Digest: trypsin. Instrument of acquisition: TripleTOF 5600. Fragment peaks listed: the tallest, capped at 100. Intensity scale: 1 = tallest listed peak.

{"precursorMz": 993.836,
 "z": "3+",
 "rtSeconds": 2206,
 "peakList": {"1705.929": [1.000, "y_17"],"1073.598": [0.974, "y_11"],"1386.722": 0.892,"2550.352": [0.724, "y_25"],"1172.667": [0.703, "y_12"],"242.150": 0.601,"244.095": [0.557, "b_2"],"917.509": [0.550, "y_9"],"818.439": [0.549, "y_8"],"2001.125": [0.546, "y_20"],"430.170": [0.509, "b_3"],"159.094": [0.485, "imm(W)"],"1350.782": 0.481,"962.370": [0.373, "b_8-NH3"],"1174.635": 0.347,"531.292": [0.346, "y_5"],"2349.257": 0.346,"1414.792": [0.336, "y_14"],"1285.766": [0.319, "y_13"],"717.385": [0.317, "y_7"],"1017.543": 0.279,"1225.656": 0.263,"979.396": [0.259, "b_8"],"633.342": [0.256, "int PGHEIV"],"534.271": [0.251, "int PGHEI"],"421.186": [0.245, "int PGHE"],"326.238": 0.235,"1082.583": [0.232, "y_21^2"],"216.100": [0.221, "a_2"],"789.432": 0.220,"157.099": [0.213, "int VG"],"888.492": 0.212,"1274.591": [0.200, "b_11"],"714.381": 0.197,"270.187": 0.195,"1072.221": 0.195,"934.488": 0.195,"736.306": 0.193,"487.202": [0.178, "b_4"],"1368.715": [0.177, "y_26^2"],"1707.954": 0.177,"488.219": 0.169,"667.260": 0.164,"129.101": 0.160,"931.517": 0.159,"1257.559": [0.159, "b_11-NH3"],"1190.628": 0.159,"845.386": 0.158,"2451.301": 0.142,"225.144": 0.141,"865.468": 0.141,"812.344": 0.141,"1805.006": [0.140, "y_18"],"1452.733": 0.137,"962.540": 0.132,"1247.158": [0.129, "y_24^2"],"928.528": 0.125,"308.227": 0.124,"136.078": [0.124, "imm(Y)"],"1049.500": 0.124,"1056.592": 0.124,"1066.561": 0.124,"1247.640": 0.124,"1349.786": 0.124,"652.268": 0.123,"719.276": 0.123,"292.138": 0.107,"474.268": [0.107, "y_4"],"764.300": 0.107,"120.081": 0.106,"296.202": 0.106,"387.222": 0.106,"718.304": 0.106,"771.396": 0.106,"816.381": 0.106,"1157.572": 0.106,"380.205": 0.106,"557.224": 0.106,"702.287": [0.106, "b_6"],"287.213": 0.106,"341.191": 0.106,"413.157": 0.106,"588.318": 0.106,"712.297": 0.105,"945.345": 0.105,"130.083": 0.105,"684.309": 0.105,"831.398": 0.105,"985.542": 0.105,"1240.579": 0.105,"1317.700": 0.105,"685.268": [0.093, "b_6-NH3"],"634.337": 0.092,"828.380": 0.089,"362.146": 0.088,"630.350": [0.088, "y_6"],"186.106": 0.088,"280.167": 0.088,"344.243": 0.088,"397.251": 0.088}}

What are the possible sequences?
NEWGNTNYPVVPGHEIVGVVTSVGNNVK (99%)

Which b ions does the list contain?
b2, b3, b4, b6, b8 and b11.

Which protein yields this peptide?
Cinnamyl alcohol dehydrogenase 9 (E6C27_scaffold243G00010, A0A5A7TVV9), residues 59 to 86 (shared; other genes: 1).